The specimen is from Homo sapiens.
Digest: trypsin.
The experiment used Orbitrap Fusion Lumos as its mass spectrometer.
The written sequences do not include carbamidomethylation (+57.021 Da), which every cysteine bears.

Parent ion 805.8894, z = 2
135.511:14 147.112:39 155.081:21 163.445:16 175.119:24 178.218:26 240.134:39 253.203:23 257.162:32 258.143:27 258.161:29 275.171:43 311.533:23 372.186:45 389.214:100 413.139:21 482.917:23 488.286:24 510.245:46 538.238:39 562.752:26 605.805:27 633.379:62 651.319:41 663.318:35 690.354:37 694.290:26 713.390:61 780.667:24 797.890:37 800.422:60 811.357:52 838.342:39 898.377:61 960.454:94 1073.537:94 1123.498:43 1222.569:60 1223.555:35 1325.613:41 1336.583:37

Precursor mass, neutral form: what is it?
It comes to 1609.764 Da, via (m/z − 1.00728) × 2.

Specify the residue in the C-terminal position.
Lysine, K.

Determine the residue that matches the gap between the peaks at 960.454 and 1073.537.
That is a gap of 113.083, so it matches leucine or isoleucine (L/I) (residue mass 113.084).

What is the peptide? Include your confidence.
WVDHLCSPQVNQK - 99%

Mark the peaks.
| m/z | ion |
|---|---|
| 147.112 | y1+ |
| 257.162 | y2-H2O+ |
| 258.143 | y2-NH3+ |
| 258.161 | a2+ |
| 275.171 | y2+ |
| 372.186 | y3-NH3+ |
| 389.214 | y3+ |
| 488.286 | y4+ |
| 510.245 | a4+ |
| 538.238 | b4+ |
| 605.805 | y10++ |
| 651.319 | b5+ |
| 663.318 | y11++ |
| 713.390 | y6+ |
| 800.422 | y7+ |
| 811.357 | b6+ |
| 898.377 | b7+ |
| 960.454 | y8+ |
| 1073.537 | y9+ |
| 1123.498 | b9+ |
| 1222.569 | b10+ |
| 1325.613 | y11+ |

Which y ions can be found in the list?
y1, y2, y3, y4, y6, y7, y8, y9, y10 and y11.

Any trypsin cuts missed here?
No site was missed.

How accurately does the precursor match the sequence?
Compared with the calculated m/z (805.8908), the error amounts to -1.8 ppm.

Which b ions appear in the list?
b4, b5, b6, b7, b9 and b10.